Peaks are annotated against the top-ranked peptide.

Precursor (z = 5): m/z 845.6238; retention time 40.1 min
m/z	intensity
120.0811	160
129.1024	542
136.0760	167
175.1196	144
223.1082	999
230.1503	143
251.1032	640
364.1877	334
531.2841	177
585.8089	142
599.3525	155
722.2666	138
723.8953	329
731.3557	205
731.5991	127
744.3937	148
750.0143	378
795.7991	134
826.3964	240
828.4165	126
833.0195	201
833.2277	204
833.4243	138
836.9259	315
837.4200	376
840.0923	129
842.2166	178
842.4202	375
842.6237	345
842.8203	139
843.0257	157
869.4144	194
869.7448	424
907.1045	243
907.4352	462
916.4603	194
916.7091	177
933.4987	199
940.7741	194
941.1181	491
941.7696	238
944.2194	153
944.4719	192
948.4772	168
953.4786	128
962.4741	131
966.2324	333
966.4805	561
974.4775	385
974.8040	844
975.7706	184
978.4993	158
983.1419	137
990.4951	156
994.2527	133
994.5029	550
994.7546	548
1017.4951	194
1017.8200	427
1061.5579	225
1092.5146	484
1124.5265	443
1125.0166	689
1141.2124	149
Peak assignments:
- 175.1196: y1 +R
- 585.8089: y9 2+
- 1124.5265: y18 2+
- 750.0143: y18 3+
- 826.3964: y20 3+ +TK
- 869.4144: y21 3+ +E
- 907.1045: y22 3+ +L
- 940.7741: y23 3+ +T
- 974.4775: y24 3+ +T
- 1017.4951: y25 3+ +E
- 251.1032: b2 +SY
- 364.1877: b3 +L
- 933.4987: b8
- 1061.5579: b9 +Q
- 531.2841: b9 2+
- 1092.5146: y18-CH4SO 2+
- 916.4603: b8-NH3
- 744.3937: b13-H2O 2+
- 223.1082: a2
- 842.2166: parent-NH3 5+
- 136.0760: Imm-Y
- 842.4202: parent-NH3 5+ iso1
- 842.6237: parent-NH3 5+ iso2
- 842.8203: parent-NH3 5+ iso3
- 869.7448: y21 3+ iso1
- 907.4352: y22 3+ iso1
- 974.8040: y24 3+ iso1
First choice: SYLAQKIEQLETTLETKPMSM(+15.99)DQEKDMIREIESHR, tentative or SYLAQKIEQLETTLETKPM(+15.99)SMDQEKDMIREIESHR, tentative or SYLAQKIEQLETTLETKPMSMDQEKDM(+15.99)IREIESHR, doubtful
Protein: Phosphoserine phosphatase (MMP0542, Q6LZT1)
Location: 90-124
Taxon: Methanococcus maripaludis
Measured neutral mass: 4223.083 Da

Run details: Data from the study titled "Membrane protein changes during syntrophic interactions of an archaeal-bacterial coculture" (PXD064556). Species listed for the study: Nitratidesulfovibrio vulgaris str. Hildenborough and Methanococcus maripaludis S2. The proteins had been digested by trypsin. MS instrument: Orbitrap Exploris 480 | fragmentation: HCD.